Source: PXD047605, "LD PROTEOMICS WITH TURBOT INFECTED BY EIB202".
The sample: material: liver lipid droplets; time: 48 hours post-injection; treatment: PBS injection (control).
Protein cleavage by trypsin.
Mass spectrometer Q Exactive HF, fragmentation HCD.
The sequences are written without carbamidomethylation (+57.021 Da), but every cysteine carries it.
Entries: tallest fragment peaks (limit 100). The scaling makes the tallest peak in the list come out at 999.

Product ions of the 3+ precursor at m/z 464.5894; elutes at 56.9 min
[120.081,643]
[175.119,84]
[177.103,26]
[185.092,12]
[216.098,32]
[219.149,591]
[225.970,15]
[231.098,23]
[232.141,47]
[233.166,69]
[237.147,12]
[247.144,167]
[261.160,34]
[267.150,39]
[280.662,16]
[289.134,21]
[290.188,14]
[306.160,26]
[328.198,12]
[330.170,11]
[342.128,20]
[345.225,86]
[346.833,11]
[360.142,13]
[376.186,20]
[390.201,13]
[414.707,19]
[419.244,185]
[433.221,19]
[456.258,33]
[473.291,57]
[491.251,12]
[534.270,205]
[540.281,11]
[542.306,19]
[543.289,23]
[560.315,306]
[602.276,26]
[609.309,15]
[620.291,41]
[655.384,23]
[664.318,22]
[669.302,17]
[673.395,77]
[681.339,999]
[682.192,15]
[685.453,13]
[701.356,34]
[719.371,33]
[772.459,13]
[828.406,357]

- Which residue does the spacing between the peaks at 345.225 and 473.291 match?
  Peak-to-peak difference 128.066; matches glutamine (Q), residue mass 128.059.

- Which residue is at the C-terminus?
  R = arginine.

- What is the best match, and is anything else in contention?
  1. FLETEVLSQLGR | confident, 99%

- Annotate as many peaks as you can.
  120.081 is imm F | 560.315 is y5 | 345.225 is y3 | 175.119 is y1 | 673.395 is y6 | 233.166 is a2 | 473.291 is y4 | 232.141 is y2 | 620.291 is b5 | 261.160 is b2 | 701.356 is b6-H2O | 456.258 is y4-NH3 | 719.371 is b6 | 602.276 is b5-H2O | 655.384 is y6-H2O | 543.289 is y5-NH3 | 342.128 is internal ETE-H2O | 542.306 is y5-H2O | 280.662 is y5++ | 772.459 is y7 | 360.142 is internal ETE | 390.201 is b3 | 237.147 is y4++ | 328.198 is y3-NH3 | 491.251 is b4
Probably co-isolated: VFFDLMR, charge 2, m/z 464.24; its peaks: 247.144 is b2 | 306.160 is y2 | 419.244 is y3 | 534.270 is y4 | 681.339 is y5 | 828.406 is y6